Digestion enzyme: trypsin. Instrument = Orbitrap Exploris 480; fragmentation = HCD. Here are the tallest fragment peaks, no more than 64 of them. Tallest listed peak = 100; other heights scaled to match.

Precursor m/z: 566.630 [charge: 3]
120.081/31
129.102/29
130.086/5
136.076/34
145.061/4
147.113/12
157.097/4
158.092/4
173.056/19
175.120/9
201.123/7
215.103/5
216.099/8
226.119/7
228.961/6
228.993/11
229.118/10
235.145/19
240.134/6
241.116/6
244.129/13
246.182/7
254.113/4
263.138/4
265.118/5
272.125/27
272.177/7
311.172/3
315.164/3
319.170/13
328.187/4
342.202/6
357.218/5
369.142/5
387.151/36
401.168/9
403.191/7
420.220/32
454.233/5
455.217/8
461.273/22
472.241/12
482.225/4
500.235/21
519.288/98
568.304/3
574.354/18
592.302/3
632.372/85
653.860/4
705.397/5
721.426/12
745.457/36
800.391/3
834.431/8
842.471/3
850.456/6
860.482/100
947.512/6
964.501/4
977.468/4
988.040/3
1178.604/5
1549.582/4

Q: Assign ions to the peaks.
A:
  120.081 immonium F
  129.102 y1-H2O
  130.086 y1-NH3
  136.076 immonium Y
  147.113 y1
  235.145 a2
  246.182 y2
  263.138 b2
  357.218 y3-NH3
  461.273 y4
  472.241 int(EKDV)
  574.354 y5
  653.860 y11++
  721.426 y6
  850.456 y7
  964.501 y8
  977.468 b8
  1178.604 y10

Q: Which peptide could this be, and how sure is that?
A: VYEKDVNEFLSQVK, 99%